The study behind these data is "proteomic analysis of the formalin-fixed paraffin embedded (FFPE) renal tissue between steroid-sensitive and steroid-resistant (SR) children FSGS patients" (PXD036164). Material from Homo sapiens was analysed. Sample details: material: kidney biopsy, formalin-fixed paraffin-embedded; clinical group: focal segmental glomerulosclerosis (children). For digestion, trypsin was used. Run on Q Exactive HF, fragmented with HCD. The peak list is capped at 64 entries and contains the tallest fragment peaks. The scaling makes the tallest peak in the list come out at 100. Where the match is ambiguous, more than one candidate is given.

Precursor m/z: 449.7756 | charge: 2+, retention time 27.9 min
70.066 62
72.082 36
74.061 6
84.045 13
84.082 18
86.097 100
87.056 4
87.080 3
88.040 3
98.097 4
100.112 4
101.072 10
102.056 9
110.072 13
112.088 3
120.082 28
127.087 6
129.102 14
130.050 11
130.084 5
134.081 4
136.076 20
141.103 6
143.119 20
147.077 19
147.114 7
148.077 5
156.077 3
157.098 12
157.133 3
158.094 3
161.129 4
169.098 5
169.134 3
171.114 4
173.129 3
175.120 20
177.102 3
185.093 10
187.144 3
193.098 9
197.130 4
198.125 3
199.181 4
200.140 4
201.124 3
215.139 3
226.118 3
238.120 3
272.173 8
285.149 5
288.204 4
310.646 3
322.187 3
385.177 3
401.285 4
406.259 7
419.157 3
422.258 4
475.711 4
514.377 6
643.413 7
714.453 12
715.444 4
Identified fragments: y1 +R 175.120, y2 +L 288.204, y3 +L 401.285, y4 +I 514.377, y5 +Q[+0.9840] 643.413, y6 +A 714.453, y7++ +P 406.259, b2 +SP 185.093, b4 +AQ[+0.9840] 385.177, y1-NH3 158.094, b3-H2O 238.120, a2 157.098, PA-CO internal 141.103, PA internal 169.098, P immonium 70.066, L/I immonium 86.097, R-NH3 immonium 112.088
Top candidate: SPAQ[+0.9840]ILLR
P(correct): 0.99
Alternative assignments: nothing close
PTMs: deamidation on Q4
Molecular formula: C40H71N11O12
Theoretical neutral mass: 897.5284 Da
Precursor mass error: +9.2 ppm
Bond coverage: 7 of 7
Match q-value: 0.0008
Precursor neutral mass: 897.537 Da